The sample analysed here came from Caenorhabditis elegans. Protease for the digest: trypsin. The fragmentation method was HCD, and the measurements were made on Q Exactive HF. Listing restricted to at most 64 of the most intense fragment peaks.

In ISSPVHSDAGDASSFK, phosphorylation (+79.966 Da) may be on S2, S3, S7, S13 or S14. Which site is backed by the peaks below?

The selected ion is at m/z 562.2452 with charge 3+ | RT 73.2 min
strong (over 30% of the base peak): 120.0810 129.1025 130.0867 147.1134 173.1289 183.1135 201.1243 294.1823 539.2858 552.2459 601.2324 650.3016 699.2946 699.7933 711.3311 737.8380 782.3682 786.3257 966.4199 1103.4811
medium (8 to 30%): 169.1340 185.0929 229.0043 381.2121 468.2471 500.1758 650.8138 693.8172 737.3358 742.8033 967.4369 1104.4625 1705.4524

It sits on S7: ISSPVHS(+79.97)DAGDASSFK. Ion evidence (y11(2+) at 601.2324 and y13(2+) at 699.2946) fits S7, not S3. What is seen for b2 at 201.1243, y11(2+) at 601.2324 and y13(2+) at 699.2946 fits S7 and does not fit S2. Compatible with y5 at 539.2858, y7 at 711.3311 and y8 at 782.3682: S7. Not compatible: S13.

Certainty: 99%
What each peak is:
mz,ion
147.1134,y1
294.1823,y2
381.2121,y3
468.2471,y4
539.2858,y5
711.3311,y7
782.3682,y8
601.2324,y11(2+)
699.2946,y13(2+)
742.8033,y14(2+)
786.3257,y15(2+)
201.1243,b2
129.1025,y1-H2O
130.0867,y1-NH3
966.4199,y10-H3PO4
1103.4811,y11-H3PO4
552.2459,y11-H3PO4(2+)
650.3016,y13-H3PO4(2+)
693.8172,y14-H3PO4(2+)
737.3358,y15-H3PO4(2+)
183.1135,b2-H2O
173.1289,a2
185.0929,SP internal
120.0810,immonium F
699.7933,y13(2+) 13C